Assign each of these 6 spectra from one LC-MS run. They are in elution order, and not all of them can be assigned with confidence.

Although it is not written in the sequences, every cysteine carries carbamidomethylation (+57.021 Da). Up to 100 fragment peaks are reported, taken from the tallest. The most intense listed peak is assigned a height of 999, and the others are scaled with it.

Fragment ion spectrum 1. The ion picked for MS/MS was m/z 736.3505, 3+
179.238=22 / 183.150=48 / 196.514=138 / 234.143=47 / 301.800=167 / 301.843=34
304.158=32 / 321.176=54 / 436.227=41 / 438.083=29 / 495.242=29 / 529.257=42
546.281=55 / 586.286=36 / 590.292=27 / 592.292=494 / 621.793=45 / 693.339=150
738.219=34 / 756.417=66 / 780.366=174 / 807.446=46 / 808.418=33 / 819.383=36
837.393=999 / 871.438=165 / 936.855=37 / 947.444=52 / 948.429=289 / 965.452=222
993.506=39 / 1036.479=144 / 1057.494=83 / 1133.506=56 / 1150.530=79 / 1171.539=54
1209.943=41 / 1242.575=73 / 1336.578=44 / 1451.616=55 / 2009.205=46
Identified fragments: y2 (234.143), y3 (321.176), y5 (495.242), y6 (592.292), y7 (693.339), y8 (780.366), y9 (837.393), y10 (965.452), y11 (1036.479), y12 (1150.530), y14 (1336.578), y15 (1451.616), b4 (546.281), b6 (756.417), b7 (871.438), b7^2 (436.227), b9 (1057.494), b9^2 (529.257), b10 (1171.539), b10^2 (586.286), b11 (1242.575), b11^2 (621.793), y9-H2O (819.383), y10-H2O (947.444), y10-NH3 (948.429), y12-NH3 (1133.506), b7-CH4SO (807.446), b9-CH4SO (993.506)
Best hit: RKM[Oxidation]NPIDGENAQGSTPSSSSK
Confidence: high
Modifications: oxidation on M3 | Mass error: +0.6 ppm | Cleavages seen: 13 of 20 | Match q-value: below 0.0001

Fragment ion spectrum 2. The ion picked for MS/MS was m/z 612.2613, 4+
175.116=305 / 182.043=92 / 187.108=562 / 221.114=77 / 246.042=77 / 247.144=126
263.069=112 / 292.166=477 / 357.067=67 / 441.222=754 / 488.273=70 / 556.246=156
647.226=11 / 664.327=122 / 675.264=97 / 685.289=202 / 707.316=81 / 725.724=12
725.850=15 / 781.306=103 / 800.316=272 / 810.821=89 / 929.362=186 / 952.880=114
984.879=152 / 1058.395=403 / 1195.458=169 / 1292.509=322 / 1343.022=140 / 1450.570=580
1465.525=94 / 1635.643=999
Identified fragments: y1 (175.116), y3 (441.222), y3^2 (221.114), y4 (556.246), y5 (685.289), y6 (800.316), y7 (929.362), y8 (1058.395), y9 (1195.458), y10 (1292.509), y11^2 (675.264), y12 (1450.570), y14 (1635.643), y17^2 (984.879), b2 (292.166), b6 (664.327), y13-NH3^2 (781.306), y17-CH4SO^2 (952.880), SV internal (187.108), DM[Oxidation] internal (263.069)
Best hit: YKSVADM[Oxidation]GQTGPHEEDEDHER
Confidence: high
Modifications: oxidation on M7 | Mass error: +0.9 ppm | Cleavages seen: 15 of 20 | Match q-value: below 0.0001

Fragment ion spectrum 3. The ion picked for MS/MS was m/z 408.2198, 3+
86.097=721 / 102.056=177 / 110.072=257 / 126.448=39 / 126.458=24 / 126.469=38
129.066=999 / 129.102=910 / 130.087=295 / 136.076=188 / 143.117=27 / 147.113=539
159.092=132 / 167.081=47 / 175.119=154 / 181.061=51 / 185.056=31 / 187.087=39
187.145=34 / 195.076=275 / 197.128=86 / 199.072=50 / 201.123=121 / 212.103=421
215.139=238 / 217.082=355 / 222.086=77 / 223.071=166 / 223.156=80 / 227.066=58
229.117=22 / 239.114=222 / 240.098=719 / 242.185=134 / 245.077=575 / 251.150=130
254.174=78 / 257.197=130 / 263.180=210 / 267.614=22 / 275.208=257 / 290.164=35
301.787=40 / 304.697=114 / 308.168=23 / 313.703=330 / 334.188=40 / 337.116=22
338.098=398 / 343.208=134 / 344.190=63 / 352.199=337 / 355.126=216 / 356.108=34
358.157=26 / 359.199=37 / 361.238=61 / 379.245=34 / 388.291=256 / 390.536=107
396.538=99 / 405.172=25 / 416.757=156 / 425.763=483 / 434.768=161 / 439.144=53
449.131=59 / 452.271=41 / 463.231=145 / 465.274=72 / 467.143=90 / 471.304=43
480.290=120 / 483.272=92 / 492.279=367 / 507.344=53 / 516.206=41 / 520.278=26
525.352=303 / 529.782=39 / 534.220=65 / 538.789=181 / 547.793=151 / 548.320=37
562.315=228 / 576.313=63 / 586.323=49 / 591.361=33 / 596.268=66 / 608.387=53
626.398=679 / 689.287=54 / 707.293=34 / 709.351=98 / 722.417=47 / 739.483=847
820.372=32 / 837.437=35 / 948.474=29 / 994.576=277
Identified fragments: y1 (147.113), y2 (275.208), y3 (388.291), y4 (525.352), y4^2 (263.180), y5 (626.398), y5^2 (313.703), y6 (739.483), y7^2 (434.768), y8^2 (492.279), b2 (240.098), b3 (355.126), y1-H2O (129.102), y1-NH3 (130.087), y2-H2O (257.197), y4-H2O (507.344), y5-H2O (608.387), y5-H2O^2 (304.697), y6-H2O^2 (361.238), y7-H2O^2 (425.763), y8-H2O^2 (483.272), y9-NH3^2 (547.793), b2-H2O (222.086), b2-NH3 (223.071), b3-H2O (337.116), b3-NH3 (338.098), b4-NH3 (467.143), a2 (212.103), IT-CO internal (187.145), IT-H2O internal (197.128), IT internal (215.139), DE-CO internal (217.082), HI-CO internal (223.156), DE-H2O internal (227.066), TH internal (239.114), IK internal (242.185), DE internal (245.077), HI internal (251.150), ITH-H2O internal (334.188), ITH internal (352.199), HIK internal (379.245), THIK internal (480.290), imm. L/I (86.097), imm. E (102.056), imm. H (110.072)
Best hit: [Gln->pyro-Glu]-QQDEITHIKK
Confidence: high
Modifications: cyclisation to pyroglutamate on the N-terminus | Mass error: +1.8 ppm | Cleavages seen: 8 of 9 | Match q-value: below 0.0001

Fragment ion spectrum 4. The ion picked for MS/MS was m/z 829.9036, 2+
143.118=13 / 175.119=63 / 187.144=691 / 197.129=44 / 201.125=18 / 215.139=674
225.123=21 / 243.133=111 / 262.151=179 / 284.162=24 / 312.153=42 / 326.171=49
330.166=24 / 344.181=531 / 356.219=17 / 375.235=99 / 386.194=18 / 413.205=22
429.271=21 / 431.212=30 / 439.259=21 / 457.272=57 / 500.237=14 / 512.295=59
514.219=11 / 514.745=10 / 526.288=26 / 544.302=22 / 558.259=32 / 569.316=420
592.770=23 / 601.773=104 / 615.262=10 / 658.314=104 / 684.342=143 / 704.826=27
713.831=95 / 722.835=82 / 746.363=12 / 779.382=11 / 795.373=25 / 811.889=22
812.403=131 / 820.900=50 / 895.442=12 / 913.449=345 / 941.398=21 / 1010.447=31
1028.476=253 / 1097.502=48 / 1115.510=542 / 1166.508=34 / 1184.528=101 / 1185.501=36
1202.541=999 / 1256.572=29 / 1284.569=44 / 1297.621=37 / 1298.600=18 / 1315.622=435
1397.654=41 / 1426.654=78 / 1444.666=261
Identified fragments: y1 (175.119), y2 (262.151), y3 (375.235), y4 (512.295), y5 (569.316), y6 (684.342), y7 (812.403), y8 (913.449), y9 (1028.476), y9^2 (514.745), y10 (1115.510), y10^2 (558.259), y11 (1202.541), y11^2 (601.773), y12 (1315.622), y12^2 (658.314), y13 (1444.666), y13^2 (722.835), y14^2 (779.382), b2 (215.139), b3 (344.181), b5 (544.302), b7 (746.363), b12 (1284.569), b13 (1397.654), y7-NH3 (795.373), y8-H2O (895.442), y10-H2O (1097.502), y11-H2O (1184.528), y11-NH3 (1185.501), y11-H2O^2 (592.770), y12-H2O (1297.621), y12-NH3 (1298.600), y13-H2O (1426.654), y13-H2O^2 (713.831), b2-H2O (197.129), b3-H2O (326.171), b4-H2O (439.259), b5-H2O (526.288), a2 (187.144), a12 (1256.572), precursor-H2O^2 (820.900), LS internal (201.125), LE-H2O internal (225.123), LE internal (243.133), ELS-H2O internal (312.153), ELS internal (330.166), LEL internal (356.219)
Best hit: TLELSSDTQDGHISR
Confidence: high
Modifications: none | Mass error: +1.1 ppm | Cleavages seen: 14 of 14 | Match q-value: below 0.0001

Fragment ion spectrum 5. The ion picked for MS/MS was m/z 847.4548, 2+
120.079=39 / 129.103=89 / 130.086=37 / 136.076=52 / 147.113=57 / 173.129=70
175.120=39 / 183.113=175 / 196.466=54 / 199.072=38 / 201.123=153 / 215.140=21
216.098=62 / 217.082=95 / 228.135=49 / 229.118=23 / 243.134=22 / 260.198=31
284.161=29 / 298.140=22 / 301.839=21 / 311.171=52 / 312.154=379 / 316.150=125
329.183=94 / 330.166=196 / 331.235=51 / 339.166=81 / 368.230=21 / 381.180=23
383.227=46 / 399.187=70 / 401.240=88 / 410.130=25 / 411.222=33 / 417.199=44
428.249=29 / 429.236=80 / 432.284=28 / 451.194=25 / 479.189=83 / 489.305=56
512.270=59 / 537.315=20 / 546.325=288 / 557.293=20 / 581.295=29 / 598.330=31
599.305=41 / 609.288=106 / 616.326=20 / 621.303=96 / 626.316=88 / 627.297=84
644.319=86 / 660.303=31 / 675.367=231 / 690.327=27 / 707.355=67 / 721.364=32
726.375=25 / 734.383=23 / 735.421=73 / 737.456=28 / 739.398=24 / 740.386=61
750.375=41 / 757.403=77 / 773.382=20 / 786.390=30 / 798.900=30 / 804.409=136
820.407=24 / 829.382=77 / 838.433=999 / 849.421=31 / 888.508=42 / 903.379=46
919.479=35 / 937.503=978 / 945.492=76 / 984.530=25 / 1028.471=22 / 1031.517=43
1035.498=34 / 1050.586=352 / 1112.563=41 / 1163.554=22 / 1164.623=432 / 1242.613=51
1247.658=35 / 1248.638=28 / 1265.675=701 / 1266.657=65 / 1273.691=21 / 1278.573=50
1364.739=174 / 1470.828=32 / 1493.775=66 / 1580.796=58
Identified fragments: y1 (147.113), y2 (260.198), y3 (331.235), y4 (432.284), y5 (489.305), y6 (546.325), y7 (675.367), y8 (838.433), y9 (937.503), y10 (1050.586), y11 (1164.623), y12 (1265.675), y13 (1364.739), y14 (1493.775), y15 (1580.796), b2 (201.123), b3 (330.166), b4 (429.236), b6 (644.319), b7 (757.403), y1-H2O (129.103), y1-NH3 (130.086), y8-H2O (820.407), y9-H2O (919.479), y12-H2O (1247.658), y12-NH3 (1248.638), b2-H2O (183.113), b3-H2O (312.154), b4-H2O (411.222), b5-H2O (512.270), b6-H2O (626.316), b6-NH3 (627.297), b7-H2O (739.398), b7-NH3 (740.386), a2 (173.129), a4 (401.240), a6 (616.326), SE-H2O internal (199.072), TN internal (216.098), SE internal (217.082), NL internal (228.135), EV internal (229.118), SEV-H2O internal (298.140), TNL-H2O internal (311.171), SEV internal (316.150), TNL internal (329.183), SEVT internal (417.199), VTNL internal (428.249), imm. Y (136.076)
Best hit: ISEVTNLVYEGGTALK
Confidence: high
Modifications: none | Mass error: +1.0 ppm | Cleavages seen: 15 of 15 | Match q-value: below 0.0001

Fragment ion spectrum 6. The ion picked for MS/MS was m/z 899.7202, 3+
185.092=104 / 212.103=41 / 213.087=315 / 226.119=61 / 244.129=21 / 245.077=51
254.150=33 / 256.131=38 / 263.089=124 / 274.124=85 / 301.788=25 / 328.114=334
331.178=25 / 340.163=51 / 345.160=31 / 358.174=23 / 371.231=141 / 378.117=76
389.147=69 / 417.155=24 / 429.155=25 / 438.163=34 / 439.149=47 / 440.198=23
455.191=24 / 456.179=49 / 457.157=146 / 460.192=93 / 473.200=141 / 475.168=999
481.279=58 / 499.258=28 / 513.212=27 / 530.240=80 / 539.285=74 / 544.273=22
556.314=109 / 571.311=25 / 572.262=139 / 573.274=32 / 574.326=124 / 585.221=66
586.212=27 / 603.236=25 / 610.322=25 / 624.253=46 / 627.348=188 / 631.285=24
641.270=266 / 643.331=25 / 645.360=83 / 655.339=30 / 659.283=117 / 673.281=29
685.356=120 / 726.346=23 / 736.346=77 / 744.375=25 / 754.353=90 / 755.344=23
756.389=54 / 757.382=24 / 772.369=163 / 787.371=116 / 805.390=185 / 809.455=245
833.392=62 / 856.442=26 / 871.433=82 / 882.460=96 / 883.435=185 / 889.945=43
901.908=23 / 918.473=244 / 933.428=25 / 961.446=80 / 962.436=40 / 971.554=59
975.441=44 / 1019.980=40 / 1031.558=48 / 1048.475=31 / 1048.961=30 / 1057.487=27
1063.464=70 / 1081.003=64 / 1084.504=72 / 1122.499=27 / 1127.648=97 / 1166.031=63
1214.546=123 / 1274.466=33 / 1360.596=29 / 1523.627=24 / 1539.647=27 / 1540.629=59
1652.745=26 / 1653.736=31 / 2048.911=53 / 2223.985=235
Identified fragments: y2 (263.089), y3 (378.117), y4 (475.168), y5 (603.236), y18^2 (1063.464), b3 (358.174), b4 (473.200), b5 (572.262), b6 (685.356), b7 (756.389), b8 (871.433), y2-H2O (245.077), y4-H2O (457.157), y5-H2O (585.221), y5-NH3 (586.212), b3-H2O (340.163), b4-H2O (455.191), b4-NH3 (456.179), a5 (544.273), PDD internal (328.114)
Best hit: NDKDVLADMM[Oxidation]LNETHGFFQPDDE
Confidence: low
Close rivals: NDKDVLADM[Oxidation]MLNETHGFFQPDDE - low

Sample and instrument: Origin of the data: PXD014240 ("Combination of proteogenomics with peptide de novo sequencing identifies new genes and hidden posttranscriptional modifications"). The biological source of the sample is Sordaria macrospora. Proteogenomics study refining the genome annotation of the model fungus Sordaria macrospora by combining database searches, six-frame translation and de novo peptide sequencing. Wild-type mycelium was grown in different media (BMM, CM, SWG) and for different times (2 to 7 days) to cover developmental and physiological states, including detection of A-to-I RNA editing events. The sample: strain: R19027 (wild type); genotype: wild type; genome: PRJNA391581; material: mycelium; time: 7 days; medium: BMM liquid medium; method: trypsin digestion, pH 8. The peptides result from digestion with trypsin.